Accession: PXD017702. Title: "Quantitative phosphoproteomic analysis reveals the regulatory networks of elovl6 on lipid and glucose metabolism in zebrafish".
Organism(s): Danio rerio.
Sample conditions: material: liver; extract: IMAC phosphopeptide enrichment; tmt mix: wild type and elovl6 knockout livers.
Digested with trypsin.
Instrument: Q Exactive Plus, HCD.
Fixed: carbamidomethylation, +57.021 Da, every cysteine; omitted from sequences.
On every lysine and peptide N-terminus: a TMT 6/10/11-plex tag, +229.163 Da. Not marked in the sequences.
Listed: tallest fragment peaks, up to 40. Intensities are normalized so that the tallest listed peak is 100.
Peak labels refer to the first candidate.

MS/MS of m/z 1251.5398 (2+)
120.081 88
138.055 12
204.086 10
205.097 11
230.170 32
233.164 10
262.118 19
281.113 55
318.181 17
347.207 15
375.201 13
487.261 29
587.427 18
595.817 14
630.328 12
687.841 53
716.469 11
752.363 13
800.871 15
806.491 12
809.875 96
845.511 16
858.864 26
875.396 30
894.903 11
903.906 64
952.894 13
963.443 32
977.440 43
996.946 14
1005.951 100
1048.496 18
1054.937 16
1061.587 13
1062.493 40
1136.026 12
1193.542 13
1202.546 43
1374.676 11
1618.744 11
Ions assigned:
m/z 281.113: y2
m/z 587.427: b1
m/z 716.469: b2
m/z 845.511: b3
m/z 1061.587: b5
m/z 858.864: b10(2+)
m/z 952.894: b12(2+)
m/z 1054.937: b14(2+)
m/z 1374.676: b8-H3PO4
m/z 687.841: b8-H3PO4(2+)
m/z 752.363: b9-H3PO4(2+)
m/z 1618.744: b10-H3PO4
m/z 809.875: b10-H3PO4(2+)
m/z 875.396: b11-H3PO4(2+)
m/z 903.906: b12-H3PO4(2+)
m/z 977.440: b13-H3PO4(2+)
m/z 1005.951: b14-H3PO4(2+)
m/z 1062.493: b15-H3PO4(2+)
m/z 1136.026: b16-H3PO4(2+)
m/z 1202.546: prec-H3PO4(2+)
m/z 205.097: int. GF
m/z 262.118: int. GFG
m/z 318.181: int. FGL
m/z 375.201: int. GFGL
m/z 120.081: imm. F
m/z 230.170: intact tag
Possible peptides:
* KEESEES(+79.97)DEDMGFGLFD (very high)
Formula: C98[13C]8H159N20[15N]2O43PS
Theoretical neutral mass: 2501.0599 Da
Backbone bonds with an ion: 8 of 16
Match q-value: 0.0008
Order taken from the database: S4-E5, E6-D10, M11-G12, F13-G14, F16-D17